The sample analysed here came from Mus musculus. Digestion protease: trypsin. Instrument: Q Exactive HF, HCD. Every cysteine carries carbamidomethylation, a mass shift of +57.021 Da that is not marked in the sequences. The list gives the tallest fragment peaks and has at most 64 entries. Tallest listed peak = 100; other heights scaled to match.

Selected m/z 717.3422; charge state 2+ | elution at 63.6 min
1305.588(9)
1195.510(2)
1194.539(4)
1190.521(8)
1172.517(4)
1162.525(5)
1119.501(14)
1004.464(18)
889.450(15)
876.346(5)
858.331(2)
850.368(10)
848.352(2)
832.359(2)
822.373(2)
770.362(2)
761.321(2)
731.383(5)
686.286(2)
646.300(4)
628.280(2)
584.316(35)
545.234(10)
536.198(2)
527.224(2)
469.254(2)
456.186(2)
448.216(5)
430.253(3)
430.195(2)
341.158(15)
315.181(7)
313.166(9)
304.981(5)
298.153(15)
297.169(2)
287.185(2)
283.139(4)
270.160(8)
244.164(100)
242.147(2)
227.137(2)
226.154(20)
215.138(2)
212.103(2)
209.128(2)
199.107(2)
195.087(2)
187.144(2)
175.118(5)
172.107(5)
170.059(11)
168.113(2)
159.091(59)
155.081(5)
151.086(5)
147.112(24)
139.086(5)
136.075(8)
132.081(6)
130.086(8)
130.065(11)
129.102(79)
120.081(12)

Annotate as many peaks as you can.
147.11: y(1), 244.16: y(2), 584.32: y(5), 731.38: y(6), 889.45: y(8), 1119.50: y(10), 1305.59: y(11), 315.18: b(2), 545.23: b(4), 850.37: b(7), 1190.52: b(10), 129.10: y(1)-H2O, 130.09: y(1)-NH3, 226.15: y(2)-H2O, 227.14: y(2)-NH3, 469.25: y(4)-H2O, 297.17: b(2)-H2O, 298.15: b(2)-NH3, 527.22: b(4)-H2O, 832.36: b(7)-H2O, 1172.52: b(10)-H2O, 287.19: a(2), 822.37: a(7), 1162.53: a(10), 155.08: int PG, 341.16: int PGW, 120.08: imm. F, 159.09: imm. W

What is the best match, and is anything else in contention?
KWDN(deam)GTFPGWPK
Confidence: 0.99

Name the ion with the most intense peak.
The ion y(2) gives the peak at m/z 244.164; it corresponds to the last 2 residues (PK), charge 1+.

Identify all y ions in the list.
y1, y2, y5, y6, y8, y10 and y11.

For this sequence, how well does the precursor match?
The expected m/z is 717.3461, making the error -5.4 ppm.

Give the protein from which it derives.
Splicing factor 3A subunit 3 (Sf3a3, Q9D554), residues 220 to 231.